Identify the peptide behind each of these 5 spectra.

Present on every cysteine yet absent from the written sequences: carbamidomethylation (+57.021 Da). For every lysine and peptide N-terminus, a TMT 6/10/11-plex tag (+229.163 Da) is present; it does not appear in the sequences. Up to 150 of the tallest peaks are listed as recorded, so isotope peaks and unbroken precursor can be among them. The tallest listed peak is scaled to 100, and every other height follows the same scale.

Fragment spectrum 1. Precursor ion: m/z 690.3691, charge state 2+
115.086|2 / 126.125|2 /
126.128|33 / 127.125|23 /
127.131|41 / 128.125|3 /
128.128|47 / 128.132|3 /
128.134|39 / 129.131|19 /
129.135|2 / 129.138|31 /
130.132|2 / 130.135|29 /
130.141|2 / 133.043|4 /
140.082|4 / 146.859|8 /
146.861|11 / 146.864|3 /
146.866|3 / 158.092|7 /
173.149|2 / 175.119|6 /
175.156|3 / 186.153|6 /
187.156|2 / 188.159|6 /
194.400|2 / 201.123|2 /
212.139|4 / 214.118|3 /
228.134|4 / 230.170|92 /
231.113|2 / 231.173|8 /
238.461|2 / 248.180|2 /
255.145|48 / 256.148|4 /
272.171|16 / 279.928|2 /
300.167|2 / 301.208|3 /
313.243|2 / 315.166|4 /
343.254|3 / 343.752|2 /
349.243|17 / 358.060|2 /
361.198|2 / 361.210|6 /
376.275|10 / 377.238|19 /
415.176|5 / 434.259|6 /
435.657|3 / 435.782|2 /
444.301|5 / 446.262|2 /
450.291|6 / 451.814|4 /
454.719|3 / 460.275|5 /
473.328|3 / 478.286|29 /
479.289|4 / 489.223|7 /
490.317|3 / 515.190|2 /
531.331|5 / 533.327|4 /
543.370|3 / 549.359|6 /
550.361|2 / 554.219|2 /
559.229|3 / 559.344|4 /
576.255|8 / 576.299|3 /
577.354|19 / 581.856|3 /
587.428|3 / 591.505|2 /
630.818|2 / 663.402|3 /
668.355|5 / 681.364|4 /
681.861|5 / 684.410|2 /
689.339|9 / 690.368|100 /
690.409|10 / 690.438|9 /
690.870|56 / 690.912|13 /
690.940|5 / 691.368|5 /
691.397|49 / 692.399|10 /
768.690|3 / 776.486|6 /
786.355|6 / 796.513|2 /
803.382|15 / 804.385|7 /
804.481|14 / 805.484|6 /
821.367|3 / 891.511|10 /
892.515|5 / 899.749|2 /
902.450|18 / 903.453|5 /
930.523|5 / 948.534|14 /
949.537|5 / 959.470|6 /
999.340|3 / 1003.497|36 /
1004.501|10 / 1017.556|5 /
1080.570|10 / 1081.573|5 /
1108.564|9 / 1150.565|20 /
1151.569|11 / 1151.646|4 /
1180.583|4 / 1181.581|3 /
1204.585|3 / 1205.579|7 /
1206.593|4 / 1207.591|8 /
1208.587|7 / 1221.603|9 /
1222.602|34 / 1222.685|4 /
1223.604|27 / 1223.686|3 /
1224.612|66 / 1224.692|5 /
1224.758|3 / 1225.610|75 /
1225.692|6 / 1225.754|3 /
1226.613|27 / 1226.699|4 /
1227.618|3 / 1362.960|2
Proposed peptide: FTVNLSGCPR - 99%
Modifications: only the fixed ones | Bonds covered: 8 of 9 | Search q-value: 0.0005 | Measured neutral mass: 1378.724 Da
Assigned peaks:
126.125 → reporter ion
126.128 → reporter ion
127.125 → reporter ion
127.131 → reporter ion
128.125 → reporter ion
128.128 → reporter ion
128.132 → reporter ion
128.134 → reporter ion
129.131 → reporter ion
129.135 → reporter ion
129.138 → reporter ion
130.132 → reporter ion
130.135 → reporter ion
130.141 → reporter ion
133.043 → C(cam) immonium
158.092 → y1-NH3
175.119 → y1
230.170 → intact tag
231.173 → intact tag 13C
255.145 → y2-NH3
256.148 → y2-NH3 13C
272.171 → y2
315.166 → int. TVN
349.243 → a1
377.238 → b1
415.176 → y3-NH3
450.291 → a2
460.275 → b2-H2O
478.286 → b2
479.289 → b2 13C
489.223 → y4
549.359 → a3
550.361 → a3 13C
559.229 → y5-NH3
559.344 → b3-H2O
576.255 → y5
577.354 → b3
681.364 → precursor-H2O^2
681.861 → precursor-NH3^2
690.368 → precursor^2
690.870 → precursor^2 13C
691.368 → precursor^2 13C2
776.486 → a5
786.355 → y7-NH3
803.382 → y7
804.385 → y7 13C
804.481 → b5
805.484 → b5 13C
891.511 → b6
892.515 → b6 13C
902.450 → y8
903.453 → y8 13C
930.523 → b7-H2O
948.534 → b7
949.537 → b7 13C
1003.497 → y9
1004.501 → y9 13C
1080.570 → a8
1081.573 → a8 13C
1108.564 → b8

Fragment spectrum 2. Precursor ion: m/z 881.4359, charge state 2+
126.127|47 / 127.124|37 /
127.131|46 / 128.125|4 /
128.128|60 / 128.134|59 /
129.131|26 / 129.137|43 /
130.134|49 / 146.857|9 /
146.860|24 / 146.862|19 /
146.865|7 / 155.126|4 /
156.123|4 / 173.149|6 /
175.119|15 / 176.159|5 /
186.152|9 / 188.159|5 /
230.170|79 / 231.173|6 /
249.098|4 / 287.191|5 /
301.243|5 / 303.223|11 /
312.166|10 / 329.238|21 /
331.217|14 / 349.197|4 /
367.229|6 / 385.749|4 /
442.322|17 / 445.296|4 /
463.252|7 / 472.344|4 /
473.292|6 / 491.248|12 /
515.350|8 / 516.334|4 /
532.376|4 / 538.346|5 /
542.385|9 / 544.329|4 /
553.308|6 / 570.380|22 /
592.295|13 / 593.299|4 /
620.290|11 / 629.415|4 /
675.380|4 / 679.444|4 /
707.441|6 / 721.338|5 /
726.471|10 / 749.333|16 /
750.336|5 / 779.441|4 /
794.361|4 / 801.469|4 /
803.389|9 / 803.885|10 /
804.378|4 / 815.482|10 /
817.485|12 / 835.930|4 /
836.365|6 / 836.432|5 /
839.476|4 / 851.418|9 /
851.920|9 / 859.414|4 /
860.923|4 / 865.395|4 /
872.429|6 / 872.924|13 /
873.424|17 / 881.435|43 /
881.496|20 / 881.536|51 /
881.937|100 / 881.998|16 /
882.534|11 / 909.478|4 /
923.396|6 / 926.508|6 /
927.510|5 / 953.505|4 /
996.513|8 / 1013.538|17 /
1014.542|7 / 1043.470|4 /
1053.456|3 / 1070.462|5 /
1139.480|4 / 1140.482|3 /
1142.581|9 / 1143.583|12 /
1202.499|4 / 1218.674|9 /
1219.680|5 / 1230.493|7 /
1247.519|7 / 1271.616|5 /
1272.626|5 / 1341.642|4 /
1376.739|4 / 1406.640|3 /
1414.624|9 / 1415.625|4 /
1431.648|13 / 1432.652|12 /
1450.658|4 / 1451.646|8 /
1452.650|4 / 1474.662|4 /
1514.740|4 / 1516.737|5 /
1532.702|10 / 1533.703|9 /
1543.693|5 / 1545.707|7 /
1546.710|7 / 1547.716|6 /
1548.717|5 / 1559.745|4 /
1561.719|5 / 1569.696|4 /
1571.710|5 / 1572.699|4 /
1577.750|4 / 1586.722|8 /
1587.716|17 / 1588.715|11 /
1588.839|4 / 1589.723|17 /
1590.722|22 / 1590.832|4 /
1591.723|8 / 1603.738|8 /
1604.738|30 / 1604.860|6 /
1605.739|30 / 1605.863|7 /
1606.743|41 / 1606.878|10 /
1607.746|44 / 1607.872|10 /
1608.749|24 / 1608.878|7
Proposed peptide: TCEESSFCKR - 99%
Modifications: only the fixed ones | Bonds covered: 9 of 9 | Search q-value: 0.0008 | Measured neutral mass: 1760.857 Da
Assigned peaks:
126.127 → reporter ion
127.124 → reporter ion
127.131 → reporter ion
128.125 → reporter ion
128.128 → reporter ion
128.134 → reporter ion
129.131 → reporter ion
129.137 → reporter ion
130.134 → reporter ion
175.119 → y1
230.170 → intact tag
231.173 → intact tag 13C
303.223 → a1
331.217 → b1
463.252 → a2
491.248 → b2
515.350 → y2-NH3
532.376 → y2
592.295 → a3
593.299 → a3 13C
620.290 → b3
675.380 → y3-NH3
721.338 → a4
749.333 → b4
750.336 → b4 13C
836.365 → b5
839.476 → y4
872.429 → precursor-H2O^2
872.924 → precursor-NH3^2
873.424 → precursor-NH3^2 13C
881.435 → precursor^2
909.478 → y5-NH3
923.396 → b6
926.508 → y5
927.510 → y5 13C
996.513 → y6-NH3
1013.538 → y6
1014.542 → y6 13C
1070.462 → b7
1142.581 → y7
1143.583 → y7 13C
1202.499 → a8
1230.493 → b8
1271.616 → y8
1272.626 → y8 13C
1414.624 → y9-NH3
1415.625 → y9-NH3 13C
1431.648 → y9
1432.652 → y9 13C

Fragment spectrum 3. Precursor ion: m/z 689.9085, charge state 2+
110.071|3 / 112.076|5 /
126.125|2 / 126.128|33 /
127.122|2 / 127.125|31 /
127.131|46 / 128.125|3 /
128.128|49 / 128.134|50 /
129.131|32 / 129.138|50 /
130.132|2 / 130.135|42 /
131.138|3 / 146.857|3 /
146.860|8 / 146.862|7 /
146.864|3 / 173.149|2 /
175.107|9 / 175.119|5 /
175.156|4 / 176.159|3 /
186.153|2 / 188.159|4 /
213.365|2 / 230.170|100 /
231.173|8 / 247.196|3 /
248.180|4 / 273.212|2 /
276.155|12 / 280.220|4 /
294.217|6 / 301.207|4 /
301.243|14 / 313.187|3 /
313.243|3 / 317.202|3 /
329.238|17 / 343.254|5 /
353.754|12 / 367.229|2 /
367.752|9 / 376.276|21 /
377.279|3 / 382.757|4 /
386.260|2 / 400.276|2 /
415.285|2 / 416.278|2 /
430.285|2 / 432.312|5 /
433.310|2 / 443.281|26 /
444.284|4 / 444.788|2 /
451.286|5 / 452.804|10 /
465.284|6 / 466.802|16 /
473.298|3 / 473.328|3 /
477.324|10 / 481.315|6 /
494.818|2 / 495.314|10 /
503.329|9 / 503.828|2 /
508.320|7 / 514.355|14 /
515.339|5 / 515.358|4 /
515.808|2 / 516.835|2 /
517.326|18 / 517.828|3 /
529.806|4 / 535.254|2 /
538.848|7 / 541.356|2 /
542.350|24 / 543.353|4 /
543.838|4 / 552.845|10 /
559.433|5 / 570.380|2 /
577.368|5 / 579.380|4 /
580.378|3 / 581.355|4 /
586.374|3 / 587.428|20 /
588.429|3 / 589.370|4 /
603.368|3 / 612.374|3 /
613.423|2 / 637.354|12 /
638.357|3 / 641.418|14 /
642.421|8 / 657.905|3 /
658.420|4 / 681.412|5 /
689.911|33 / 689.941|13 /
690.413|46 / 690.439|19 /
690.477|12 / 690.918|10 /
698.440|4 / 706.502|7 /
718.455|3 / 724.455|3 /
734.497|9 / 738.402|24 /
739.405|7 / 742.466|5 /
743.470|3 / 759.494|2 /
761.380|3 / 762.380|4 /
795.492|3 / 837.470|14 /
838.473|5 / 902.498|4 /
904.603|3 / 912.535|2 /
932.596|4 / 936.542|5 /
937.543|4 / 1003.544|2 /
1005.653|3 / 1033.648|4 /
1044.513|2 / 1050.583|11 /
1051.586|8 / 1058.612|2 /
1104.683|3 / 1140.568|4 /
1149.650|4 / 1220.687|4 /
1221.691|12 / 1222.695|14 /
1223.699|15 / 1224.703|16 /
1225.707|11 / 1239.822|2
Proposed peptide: VNVVTCTK - 99%
Modifications: only the fixed ones | Bonds covered: 7 of 7 | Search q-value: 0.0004 | Measured neutral mass: 1377.802 Da
Assigned peaks:
126.125 → reporter ion
126.128 → reporter ion
127.122 → reporter ion
127.125 → reporter ion
127.131 → reporter ion
128.125 → reporter ion
128.128 → reporter ion
128.134 → reporter ion
129.131 → reporter ion
129.138 → reporter ion
130.132 → reporter ion
130.135 → reporter ion
131.138 → reporter ion
230.170 → intact tag
231.173 → intact tag 13C
301.243 → a1
313.187 → int. NVV
329.238 → b1
376.276 → y1
377.279 → y1 13C
415.285 → a2
443.281 → b2
444.284 → b2 13C
477.324 → y2
514.355 → a3
515.358 → a3 13C
542.350 → b3
543.353 → b3 13C
613.423 → a4
637.354 → y3
638.357 → y3 13C
641.418 → b4
642.421 → b4 13C
689.911 → precursor^2
690.413 → precursor^2 13C
690.918 → precursor^2 13C2
724.455 → b5-H2O
738.402 → y4
739.405 → y4 13C
742.466 → b5
743.470 → b5 13C
837.470 → y5
838.473 → y5 13C
902.498 → b6
936.542 → y6
937.543 → y6 13C
1003.544 → b7
1050.583 → y7
1051.586 → y7 13C

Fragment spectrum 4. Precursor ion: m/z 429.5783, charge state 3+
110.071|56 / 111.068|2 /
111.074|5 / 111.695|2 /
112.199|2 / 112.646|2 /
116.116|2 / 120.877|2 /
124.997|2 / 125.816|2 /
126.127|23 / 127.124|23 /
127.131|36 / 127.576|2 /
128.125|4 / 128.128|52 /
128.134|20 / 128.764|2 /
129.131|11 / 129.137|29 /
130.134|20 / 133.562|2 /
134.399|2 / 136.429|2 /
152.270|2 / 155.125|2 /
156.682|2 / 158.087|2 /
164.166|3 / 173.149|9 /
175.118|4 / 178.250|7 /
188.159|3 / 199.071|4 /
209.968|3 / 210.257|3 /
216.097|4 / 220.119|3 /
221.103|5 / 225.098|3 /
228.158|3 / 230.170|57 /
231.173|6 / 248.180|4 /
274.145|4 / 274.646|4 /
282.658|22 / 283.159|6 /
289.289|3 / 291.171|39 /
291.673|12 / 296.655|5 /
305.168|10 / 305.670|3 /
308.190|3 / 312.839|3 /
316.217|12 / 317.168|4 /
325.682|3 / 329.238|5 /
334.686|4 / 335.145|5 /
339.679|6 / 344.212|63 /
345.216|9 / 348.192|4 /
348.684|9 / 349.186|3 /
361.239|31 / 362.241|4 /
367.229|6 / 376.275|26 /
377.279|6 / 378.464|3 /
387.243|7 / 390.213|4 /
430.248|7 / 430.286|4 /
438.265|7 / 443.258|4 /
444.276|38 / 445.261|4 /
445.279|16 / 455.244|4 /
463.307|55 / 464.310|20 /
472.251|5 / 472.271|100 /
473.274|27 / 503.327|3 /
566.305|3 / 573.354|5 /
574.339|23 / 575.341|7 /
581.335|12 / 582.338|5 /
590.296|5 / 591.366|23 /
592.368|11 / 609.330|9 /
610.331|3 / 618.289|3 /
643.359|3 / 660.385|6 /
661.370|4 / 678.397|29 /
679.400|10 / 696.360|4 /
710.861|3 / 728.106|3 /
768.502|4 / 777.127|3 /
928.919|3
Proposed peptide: NQHSQSK - 99%
Modifications: only the fixed ones | Bonds covered: 6 of 6 | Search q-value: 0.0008 | Measured neutral mass: 1285.713 Da
Assigned peaks:
110.071 → H immonium
111.074 → H immonium 13C
126.127 → reporter ion
127.124 → reporter ion
127.131 → reporter ion
128.125 → reporter ion
128.128 → reporter ion
128.134 → reporter ion
129.131 → reporter ion
129.137 → reporter ion
130.134 → reporter ion
216.097 → int. SQ
225.098 → int. HS
230.170 → intact tag
231.173 → intact tag 13C
296.655 → b3-NH3^2
305.168 → b3^2
305.670 → b3^2 13C
316.217 → a1
339.679 → b4-H2O^2
344.212 → b1
345.216 → b1 13C
348.684 → b4^2
349.186 → b4^2 13C
376.275 → y1
377.279 → y1 13C
444.276 → a2
445.279 → a2 13C
455.244 → b2-NH3
463.307 → y2
464.310 → y2 13C
472.271 → b2
473.274 → b2 13C
573.354 → y3-H2O
574.339 → y3-NH3
575.341 → y3-NH3 13C
581.335 → a3
582.338 → a3 13C
591.366 → y3
592.368 → y3 13C
609.330 → b3
610.331 → b3 13C
660.385 → y4-H2O
661.370 → y4-NH3
678.397 → y4
679.400 → y4 13C
696.360 → b4

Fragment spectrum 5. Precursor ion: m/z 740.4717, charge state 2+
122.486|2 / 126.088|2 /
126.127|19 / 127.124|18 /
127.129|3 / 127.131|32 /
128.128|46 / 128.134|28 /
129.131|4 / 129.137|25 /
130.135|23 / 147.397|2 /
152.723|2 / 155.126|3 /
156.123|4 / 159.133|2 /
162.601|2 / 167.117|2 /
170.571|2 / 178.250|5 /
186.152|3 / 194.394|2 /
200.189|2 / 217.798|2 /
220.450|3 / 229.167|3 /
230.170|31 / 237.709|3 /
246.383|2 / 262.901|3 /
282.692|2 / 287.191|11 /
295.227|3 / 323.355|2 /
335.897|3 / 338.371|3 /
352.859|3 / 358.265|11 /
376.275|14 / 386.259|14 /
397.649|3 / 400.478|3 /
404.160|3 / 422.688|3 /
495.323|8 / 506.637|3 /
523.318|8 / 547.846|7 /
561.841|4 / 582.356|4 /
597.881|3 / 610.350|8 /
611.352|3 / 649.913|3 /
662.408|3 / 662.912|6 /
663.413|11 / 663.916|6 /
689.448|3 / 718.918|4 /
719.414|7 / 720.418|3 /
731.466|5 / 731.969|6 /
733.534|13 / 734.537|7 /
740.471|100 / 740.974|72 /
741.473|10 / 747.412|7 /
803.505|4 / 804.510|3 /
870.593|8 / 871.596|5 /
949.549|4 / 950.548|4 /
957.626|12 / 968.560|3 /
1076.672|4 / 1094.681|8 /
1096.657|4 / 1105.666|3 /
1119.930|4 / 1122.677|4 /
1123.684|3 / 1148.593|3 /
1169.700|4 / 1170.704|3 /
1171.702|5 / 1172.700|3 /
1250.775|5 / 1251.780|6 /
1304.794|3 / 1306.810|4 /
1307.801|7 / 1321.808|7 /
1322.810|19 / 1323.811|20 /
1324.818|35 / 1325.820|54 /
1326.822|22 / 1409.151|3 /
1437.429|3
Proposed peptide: GVHSHKK - 99%
Modifications: only the fixed ones | Bonds covered: 6 of 6 | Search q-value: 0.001 | Measured neutral mass: 1478.929 Da
Assigned peaks:
126.127 → reporter ion
127.124 → reporter ion
127.129 → reporter ion
127.131 → reporter ion
128.128 → reporter ion
128.134 → reporter ion
129.131 → reporter ion
129.137 → reporter ion
130.135 → reporter ion
230.170 → intact tag
287.191 → b1
358.265 → a2
376.275 → y1
386.259 → b2
495.323 → a3
523.318 → b3
547.846 → y5^2
582.356 → a4
610.350 → b4
611.352 → b4 13C
719.414 → a5
720.418 → a5 13C
731.466 → precursor-H2O^2
731.969 → precursor-H2O^2 13C
733.534 → y2
734.537 → y2 13C
740.471 → precursor^2
740.974 → precursor^2 13C
741.473 → precursor^2 13C2
747.412 → b5
870.593 → y3
871.596 → y3 13C
957.626 → y4
1076.672 → y5-H2O
1094.681 → y5

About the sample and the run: The study's record names Homo sapiens and Bos taurus. Sample details: strain: MM.1S; material: cells. Digest: trypsin. Fragmentation was carried out by HCD, with Orbitrap Fusion Lumos as the instrument.